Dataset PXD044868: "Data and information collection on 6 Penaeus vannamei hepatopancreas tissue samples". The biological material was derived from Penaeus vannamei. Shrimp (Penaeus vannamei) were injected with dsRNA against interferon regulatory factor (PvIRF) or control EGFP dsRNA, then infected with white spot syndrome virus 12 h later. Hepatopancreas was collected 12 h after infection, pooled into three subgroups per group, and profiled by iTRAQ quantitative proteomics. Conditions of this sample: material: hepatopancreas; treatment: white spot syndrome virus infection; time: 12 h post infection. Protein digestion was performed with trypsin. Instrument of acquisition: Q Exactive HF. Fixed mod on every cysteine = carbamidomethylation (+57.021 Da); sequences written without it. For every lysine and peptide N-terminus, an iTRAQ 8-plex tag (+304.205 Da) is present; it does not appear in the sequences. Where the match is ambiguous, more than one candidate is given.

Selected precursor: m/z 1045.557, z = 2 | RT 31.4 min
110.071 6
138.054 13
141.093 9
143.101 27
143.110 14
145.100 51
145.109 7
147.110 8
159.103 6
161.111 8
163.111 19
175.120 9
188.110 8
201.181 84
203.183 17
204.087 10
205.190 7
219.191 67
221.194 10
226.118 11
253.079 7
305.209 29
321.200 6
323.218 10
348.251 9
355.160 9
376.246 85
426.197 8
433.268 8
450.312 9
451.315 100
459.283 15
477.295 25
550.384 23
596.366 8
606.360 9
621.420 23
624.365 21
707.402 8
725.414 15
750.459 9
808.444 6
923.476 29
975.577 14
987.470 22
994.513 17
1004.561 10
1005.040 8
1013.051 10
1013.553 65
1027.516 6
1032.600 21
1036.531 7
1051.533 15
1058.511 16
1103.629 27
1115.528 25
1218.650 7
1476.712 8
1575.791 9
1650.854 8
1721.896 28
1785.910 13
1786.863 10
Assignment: ATFTM(ox)DAGPQEAVK (0.99)
Formula: C77[13C]14H148N22[15N]2O29S
Matched intensity: 58%
Backbone bonds with an ion: 12 of 13
Neutral mass: 2089.099 Da
Residues whose order the peaks leave open: P9-Q10
Peaks accounted for:
y1 451.315
b1 376.246
prec-CH4SO 2+ 1013.553
b6-CH4SO 923.476
tag ion 305.209
y8 1103.629
b2 477.295
b8 1115.528
y2 550.384
y3 621.420
b6 987.470
y7 1032.600
b3 624.365
b7-CH4SO 994.513
b7 1058.511
b8-CH4SO 1051.533
b2-H2O 459.283
b4 725.414
y6 975.577
internal PQ 226.118
b3-H2O 606.360
y4 750.459
internal PQE 355.160
b13-CH4SO 1575.791
a1 348.251
a3 596.366
b4-H2O 707.402
y13-CH4SO 1650.854
internal PQEA 426.197
b12-CH4SO 1476.712
y9 1218.650
prec-H2O 2+ 1036.531
b5-CH4SO 808.444